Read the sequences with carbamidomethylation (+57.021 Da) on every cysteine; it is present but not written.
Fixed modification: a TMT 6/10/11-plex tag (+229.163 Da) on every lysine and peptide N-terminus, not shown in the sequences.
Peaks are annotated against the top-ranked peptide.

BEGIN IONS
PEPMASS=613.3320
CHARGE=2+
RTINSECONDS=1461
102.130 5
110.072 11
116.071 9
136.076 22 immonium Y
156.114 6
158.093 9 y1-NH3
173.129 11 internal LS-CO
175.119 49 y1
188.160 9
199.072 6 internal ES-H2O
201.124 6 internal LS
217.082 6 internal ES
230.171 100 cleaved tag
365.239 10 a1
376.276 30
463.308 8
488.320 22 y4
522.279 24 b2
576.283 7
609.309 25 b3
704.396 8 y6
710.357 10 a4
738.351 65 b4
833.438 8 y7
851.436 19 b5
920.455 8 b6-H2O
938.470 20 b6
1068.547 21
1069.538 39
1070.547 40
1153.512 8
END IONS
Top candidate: YESELSIR, 95%
Molecular formula: C51[13C]4H89N12[15N]O18; Precursor mass error: -4.8 ppm; Explained intensity: 69%; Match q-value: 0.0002; Measured neutral mass: 1224.649 Da; Order not shown by the fragments: none

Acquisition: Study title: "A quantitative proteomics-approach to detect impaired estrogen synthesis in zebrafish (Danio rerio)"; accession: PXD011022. The sample was sourced from Danio rerio. Sample conditions: material: testis; time: 21 days exposure. Proteolysis was carried out with trypsin. Mass spectrometer used: Q Exactive.